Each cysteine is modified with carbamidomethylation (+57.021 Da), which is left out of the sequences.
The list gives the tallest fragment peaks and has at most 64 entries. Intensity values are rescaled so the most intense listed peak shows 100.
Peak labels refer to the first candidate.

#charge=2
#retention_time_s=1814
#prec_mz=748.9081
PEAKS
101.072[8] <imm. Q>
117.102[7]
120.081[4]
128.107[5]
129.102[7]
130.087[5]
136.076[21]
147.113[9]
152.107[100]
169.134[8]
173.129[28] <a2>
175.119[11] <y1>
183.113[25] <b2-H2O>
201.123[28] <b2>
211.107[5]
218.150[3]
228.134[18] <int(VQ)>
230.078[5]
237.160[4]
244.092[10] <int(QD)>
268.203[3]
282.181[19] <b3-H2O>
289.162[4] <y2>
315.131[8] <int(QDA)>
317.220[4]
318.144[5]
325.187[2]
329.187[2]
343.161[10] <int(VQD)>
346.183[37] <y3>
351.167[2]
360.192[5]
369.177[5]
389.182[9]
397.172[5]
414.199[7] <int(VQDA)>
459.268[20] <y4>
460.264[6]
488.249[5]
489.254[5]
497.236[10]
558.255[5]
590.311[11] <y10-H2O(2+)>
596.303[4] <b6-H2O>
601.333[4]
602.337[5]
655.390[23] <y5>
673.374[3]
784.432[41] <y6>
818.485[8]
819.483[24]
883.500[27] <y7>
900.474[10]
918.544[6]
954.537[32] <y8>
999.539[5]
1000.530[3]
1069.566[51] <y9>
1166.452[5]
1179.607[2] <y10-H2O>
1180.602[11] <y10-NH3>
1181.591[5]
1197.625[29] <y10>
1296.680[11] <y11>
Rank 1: VTVQDAVEK[Crotonyl]IGNR, firm, 99%
Monoisotopic mass: 1495.7995 Da | Explained intensity: 59% | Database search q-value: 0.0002 | Organism: Escherichia coli | Precursor neutral mass: 1495.802 Da | Stretches of unproven order: V1-T2

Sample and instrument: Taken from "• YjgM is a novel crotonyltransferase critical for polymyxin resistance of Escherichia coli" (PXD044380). Sample species: Escherichia coli. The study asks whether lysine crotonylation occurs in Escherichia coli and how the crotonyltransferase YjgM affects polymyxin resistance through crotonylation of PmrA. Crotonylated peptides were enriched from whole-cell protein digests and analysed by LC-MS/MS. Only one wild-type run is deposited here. Whole-cell protein digested with trypsin; crotonyl-lysine peptides enriched with anti-crotonyl resin; nanoLC on a 15 cm C18 column with a 40 min gradient; NSI Q Exactive Plus MS/MS. Sample details: material: whole-cell protein; genotype: wild type; extract: crotonyl-lysine peptide enrichment. The protease here was trypsin. Tandem mass spectra were obtained by HCD.